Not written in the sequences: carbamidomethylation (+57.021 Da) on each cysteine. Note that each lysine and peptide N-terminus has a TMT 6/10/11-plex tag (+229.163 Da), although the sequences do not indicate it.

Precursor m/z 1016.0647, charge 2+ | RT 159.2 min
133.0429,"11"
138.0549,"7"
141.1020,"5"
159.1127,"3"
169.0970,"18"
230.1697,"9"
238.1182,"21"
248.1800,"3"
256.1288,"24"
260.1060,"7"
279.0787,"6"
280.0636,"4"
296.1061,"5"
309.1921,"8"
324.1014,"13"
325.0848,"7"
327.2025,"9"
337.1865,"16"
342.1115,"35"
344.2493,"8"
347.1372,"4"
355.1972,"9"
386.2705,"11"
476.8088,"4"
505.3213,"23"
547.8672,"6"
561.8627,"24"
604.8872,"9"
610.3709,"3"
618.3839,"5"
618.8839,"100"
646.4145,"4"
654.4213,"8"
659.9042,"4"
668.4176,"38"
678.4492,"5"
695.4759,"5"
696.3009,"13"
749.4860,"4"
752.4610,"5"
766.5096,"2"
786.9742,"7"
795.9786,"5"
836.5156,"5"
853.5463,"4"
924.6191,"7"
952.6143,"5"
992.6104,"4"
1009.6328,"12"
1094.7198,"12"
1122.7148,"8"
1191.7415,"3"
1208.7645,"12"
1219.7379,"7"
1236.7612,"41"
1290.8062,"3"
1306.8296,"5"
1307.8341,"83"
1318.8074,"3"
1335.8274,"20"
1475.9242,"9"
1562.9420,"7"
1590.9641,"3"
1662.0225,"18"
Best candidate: RPLVASVGLNVPASVCY (0.99)
Modified residues: only the fixed ones; Molecular formula: C88[13C]4H152N23[15N]O25S; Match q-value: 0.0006; Measured neutral mass: 2030.115 Da; Peptide ends: one end was not made by the enzyme; Order not fixed by the main ion series: P2-V4, P12-A13, C16-Y17
Ions assigned: 133.0429 Imm-C(cam); 141.1020 internal-PA-28; 169.0970 internal-PA; 230.1697 tag ion; 238.1182 internal-PAS-18; 256.1288 internal-PAS; 260.1060 internal-VC; 324.1014 y2-18; 327.2025 internal-LNV; 342.1115 y2; 347.1372 internal-SVC; 355.1972 internal-VPAS; 386.2705 b1; 505.3213 b8^2; 561.8627 b9^2; 610.3709 b10-17^2; 618.8839 b10^2; 659.9042 b11-17^2; 668.4176 b11^2; 678.4492 b4-17; 695.4759 b4; 696.3009 y6; 749.4860 b5-17; 752.4610 b13^2; 766.5096 b5; 786.9742 b14-18^2; 795.9786 b14^2; 836.5156 b6-17; 853.5463 b6; 924.6191 a7; 952.6143 b7; 992.6104 b8-17; 1009.6328 b8; 1094.7198 a9; 1122.7148 b9; 1208.7645 a10; 1219.7379 b10-17; 1236.7612 b10; 1307.8341 a11; 1318.8074 b11-17; 1335.8274 b11; 1590.9641 b14

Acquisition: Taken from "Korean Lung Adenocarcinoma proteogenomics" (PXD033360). The sample material stems from Homo sapiens. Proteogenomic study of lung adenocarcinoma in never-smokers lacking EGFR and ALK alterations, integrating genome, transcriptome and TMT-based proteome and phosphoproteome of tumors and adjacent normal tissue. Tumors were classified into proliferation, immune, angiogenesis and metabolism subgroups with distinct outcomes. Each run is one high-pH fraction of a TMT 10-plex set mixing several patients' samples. Experimental condition: material: lung tissue; clinical group: never-smoker lung adenocarcinoma without EGFR or ALK alteration; extract: tryptic peptides, high-pH reversed-phase fraction, global proteome; fraction: 14. Proteins were cut into peptides with trypsin. How were the spectra acquired? On Q Exactive, using HCD.